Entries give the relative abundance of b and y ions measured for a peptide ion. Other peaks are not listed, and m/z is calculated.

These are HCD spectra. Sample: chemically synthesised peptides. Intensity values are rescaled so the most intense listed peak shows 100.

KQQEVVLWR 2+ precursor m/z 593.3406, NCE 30
175.119	22	y1
257.161	22	b2
361.198	17	y2
385.219	11	b3
474.282	33	y3
529.293	11	y8++
573.351	39	y4
613.330	6	b5
672.419	28	y5
801.462	39	y6
825.483	6	b7
929.520	100	y7
1057.579	56	y8

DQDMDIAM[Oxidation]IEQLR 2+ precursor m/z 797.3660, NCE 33
175.119	27	y1
244.093	72	b2
288.203	16	y2
359.120	100	b3
416.262	28	y3
490.160	8	b4
545.304	38	y4
605.187	26	b5
658.388	36	y5
718.271	4	b6
789.308	4	b7
805.424	31	y6
876.461	87	y7
936.344	3	b8
989.545	30	y8
1049.428	2	b9
1104.572	41	y9
1235.612	18	y10
1350.639	25	y11

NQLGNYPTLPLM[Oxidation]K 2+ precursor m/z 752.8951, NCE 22
147.113	4	y1
243.109	61	b2
294.148	4	y2
356.193	31	b3
407.232	2	y3
413.214	8	b4
504.285	100	y4
527.257	10	b5
617.369	8	y5
631.844	9	y11++
690.321	27	b6
695.874	5	y12++
718.417	3	y6
815.470	74	y7
888.421	2	b8
978.533	20	y8
1001.505	22	b9
1092.576	12	y9
1149.597	50	y10
1211.642	1	b11
1262.681	33	y11
1358.677	2	b12

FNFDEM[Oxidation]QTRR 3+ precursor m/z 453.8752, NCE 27
175.119	4	y1
262.119	20	b2
354.185	6	y5++
418.706	28	y6++
476.219	28	y7++
549.753	100	y8++
606.775	69	y9++